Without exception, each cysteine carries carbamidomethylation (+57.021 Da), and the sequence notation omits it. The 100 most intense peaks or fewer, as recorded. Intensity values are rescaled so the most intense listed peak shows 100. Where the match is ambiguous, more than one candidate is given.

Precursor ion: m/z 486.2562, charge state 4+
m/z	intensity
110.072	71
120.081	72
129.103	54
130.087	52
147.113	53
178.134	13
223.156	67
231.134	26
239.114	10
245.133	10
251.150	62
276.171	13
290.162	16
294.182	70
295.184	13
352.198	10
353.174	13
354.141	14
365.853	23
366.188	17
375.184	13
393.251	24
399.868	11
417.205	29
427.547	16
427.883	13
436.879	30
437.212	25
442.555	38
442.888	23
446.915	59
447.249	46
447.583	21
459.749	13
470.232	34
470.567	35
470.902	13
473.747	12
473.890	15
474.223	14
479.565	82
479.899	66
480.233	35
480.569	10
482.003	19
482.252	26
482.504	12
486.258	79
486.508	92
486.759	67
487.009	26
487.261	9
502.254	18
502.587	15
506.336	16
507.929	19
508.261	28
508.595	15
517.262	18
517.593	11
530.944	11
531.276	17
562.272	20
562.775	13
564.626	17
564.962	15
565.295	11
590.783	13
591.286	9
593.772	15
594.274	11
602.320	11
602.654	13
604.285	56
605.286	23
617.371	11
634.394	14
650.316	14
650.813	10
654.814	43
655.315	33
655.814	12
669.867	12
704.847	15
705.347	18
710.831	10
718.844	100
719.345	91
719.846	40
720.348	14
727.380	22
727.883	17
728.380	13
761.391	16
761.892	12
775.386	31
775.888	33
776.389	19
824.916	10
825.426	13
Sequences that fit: {"HITHDERPHGQQIVFK": "99%"}
Modified residues: none; Molecular formula: C86H132N28O24; Precursor mass error: -0.6 ppm; Bonds covered: 12 of 15; Species: Homo sapiens; Measured neutral mass: 1940.996 Da; Stretches of unproven order: E6-H9
Ions assigned: 147.113 [y1], 294.182 [y2], 393.251 [y3], 506.336 [y4], 634.394 [y5], 669.867 [y11 2+], 446.915 [y11 3+], 727.380 [y12 2+], 530.944 [y13 3+], 564.626 [y14 3+], 602.320 [y15 3+], 251.150 [b2], 352.198 [b3], 245.133 [b4 2+], 604.285 [b5], 562.272 [b9 2+], 375.184 [b9 3+], 590.783 [b10 2+], 654.814 [b11 2+], 436.879 [b11 3+], 718.844 [b12 2+], 479.565 [b12 3+], 775.386 [b13 2+], 517.262 [b13 3+], 824.916 [b14 2+], 129.103 [y1-H2O], 130.087 [y1-NH3], 276.171 [y2-H2O], 617.371 [y5-NH3], 223.156 [a2], 482.003 [parent-NH3 4+], 486.258 [parent 4+], 239.114 [internal TH], 354.141 [internal THD], 110.072 [immonium H], 120.081 [immonium F], 295.184 [y2 isotope], 437.212 [b11 3+ isotope], 447.249 [y11 3+ isotope], 447.583 [y11 3+ 2nd isotope], 479.899 [b12 3+ isotope], 480.233 [b12 3+ 2nd isotope], 480.569 [b12 3+ 3rd isotope], 482.252 [parent-NH3 4+ isotope], 482.504 [parent-NH3 4+ 2nd isotope], 486.508 [parent 4+ isotope], 486.759 [parent 4+ 2nd isotope], 487.009 [parent 4+ 3rd isotope], 517.593 [b13 3+ isotope], 531.276 [y13 3+ isotope], 562.775 [b9 2+ isotope], 564.962 [y14 3+ isotope], 565.295 [y14 3+ 2nd isotope], 591.286 [b10 2+ isotope], 602.654 [y15 3+ isotope], 605.286 [b5 isotope], 655.315 [b11 2+ isotope], 655.814 [b11 2+ 2nd isotope], 719.345 [b12 2+ isotope], 719.846 [b12 2+ 2nd isotope], 720.348 [b12 2+ 3rd isotope], 727.883 [y12 2+ isotope], 728.380 [y12 2+ 2nd isotope], 775.888 [b13 2+ isotope], 776.389 [b13 2+ 2nd isotope]

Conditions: Derived from Homo sapiens. Peptides were produced with trypsin as the protease. Precursors were fragmented using HCD.